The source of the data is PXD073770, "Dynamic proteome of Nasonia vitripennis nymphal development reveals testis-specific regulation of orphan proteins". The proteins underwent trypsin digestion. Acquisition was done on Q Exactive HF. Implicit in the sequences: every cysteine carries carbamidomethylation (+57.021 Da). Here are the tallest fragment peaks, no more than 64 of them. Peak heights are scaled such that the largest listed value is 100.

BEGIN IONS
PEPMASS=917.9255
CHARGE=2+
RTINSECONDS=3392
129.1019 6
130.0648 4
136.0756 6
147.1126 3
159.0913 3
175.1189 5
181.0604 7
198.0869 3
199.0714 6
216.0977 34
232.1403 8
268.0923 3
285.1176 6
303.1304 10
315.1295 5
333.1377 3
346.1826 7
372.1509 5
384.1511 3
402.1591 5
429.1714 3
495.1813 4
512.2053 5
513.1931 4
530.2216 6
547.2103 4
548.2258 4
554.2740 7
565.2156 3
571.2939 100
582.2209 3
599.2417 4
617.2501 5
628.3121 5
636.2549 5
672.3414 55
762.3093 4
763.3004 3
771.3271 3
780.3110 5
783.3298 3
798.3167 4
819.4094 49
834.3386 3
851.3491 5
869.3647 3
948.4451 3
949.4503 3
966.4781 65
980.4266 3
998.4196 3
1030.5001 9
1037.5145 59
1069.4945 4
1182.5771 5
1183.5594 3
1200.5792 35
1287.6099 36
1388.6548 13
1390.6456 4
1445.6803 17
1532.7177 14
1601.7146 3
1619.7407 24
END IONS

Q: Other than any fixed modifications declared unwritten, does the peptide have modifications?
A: Nope.

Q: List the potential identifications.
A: SQSSGTSYAFFTPQNGR (firm)

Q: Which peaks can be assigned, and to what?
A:
m/z 571.2939: y_5+
m/z 966.4781: y_8+
m/z 1037.5145: y_9+
m/z 672.3414: y_6+
m/z 819.4094: y_7+
m/z 1287.6099: y_11+
m/z 1200.5792: y_10+
m/z 216.0977: b_2+
m/z 1619.7407: y_15+
m/z 1445.6803: y_13+
m/z 1532.7177: y_14+
m/z 1388.6548: y_12+
m/z 303.1304: b_3+
m/z 232.1403: y_2+
m/z 346.1826: y_3+
m/z 530.2216: b_6-H2O+
m/z 285.1176: b_3-H2O+
m/z 136.0756: imm. Y
m/z 199.0714: b_2-NH3+
m/z 851.3491: b_9-H2O+
m/z 175.1189: y_1+
m/z 617.2501: b_7-H2O+
m/z 780.3110: b_8-H2O+
m/z 372.1509: b_4-H2O+
m/z 1182.5771: y_10-H2O+
m/z 548.2258: b_6+
m/z 869.3647: b_9+
m/z 1183.5594: y_10-NH3+
m/z 333.1377: SSGT internal
m/z 198.0869: b_2-H2O+
m/z 429.1714: b_5-H2O+
m/z 998.4196: b_10-H2O+
m/z 949.4503: y_8-NH3+